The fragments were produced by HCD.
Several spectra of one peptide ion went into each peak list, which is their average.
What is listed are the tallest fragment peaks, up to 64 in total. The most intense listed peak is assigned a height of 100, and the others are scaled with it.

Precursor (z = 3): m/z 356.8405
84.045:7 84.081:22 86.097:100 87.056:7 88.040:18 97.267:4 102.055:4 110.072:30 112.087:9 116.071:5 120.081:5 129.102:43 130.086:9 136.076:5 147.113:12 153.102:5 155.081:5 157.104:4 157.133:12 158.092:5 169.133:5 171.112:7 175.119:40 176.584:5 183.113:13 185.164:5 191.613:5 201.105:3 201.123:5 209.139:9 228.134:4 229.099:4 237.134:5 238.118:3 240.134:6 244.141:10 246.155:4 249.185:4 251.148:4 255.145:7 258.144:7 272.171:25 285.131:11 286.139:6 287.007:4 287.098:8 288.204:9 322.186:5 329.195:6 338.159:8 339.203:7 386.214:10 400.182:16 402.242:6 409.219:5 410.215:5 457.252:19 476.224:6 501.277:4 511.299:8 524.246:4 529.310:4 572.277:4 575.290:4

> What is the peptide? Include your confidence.
* LGGGDPDANPR - confident, 99%

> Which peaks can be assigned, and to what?
mz,ion
86.097,immonium L/I
87.056,immonium N
88.040,immonium D
112.087,immonium R-NH3
153.102,b2-H2O
158.092,y1-NH3
171.112,b2
175.119,y1
228.134,b3
255.145,y2-NH3
272.171,y2
287.098,int. GGGD
386.214,y3
400.182,b5
457.252,y4
572.277,y5

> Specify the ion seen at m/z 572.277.
mz=572.277; ion=y5; description=the last 5 residues (DANPR), charge 1+

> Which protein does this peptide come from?
Probable transcriptional regulatory protein YebC (yebC, P0A8A0), residues 38 to 48.

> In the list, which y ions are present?
y1, y2, y3, y4 and y5.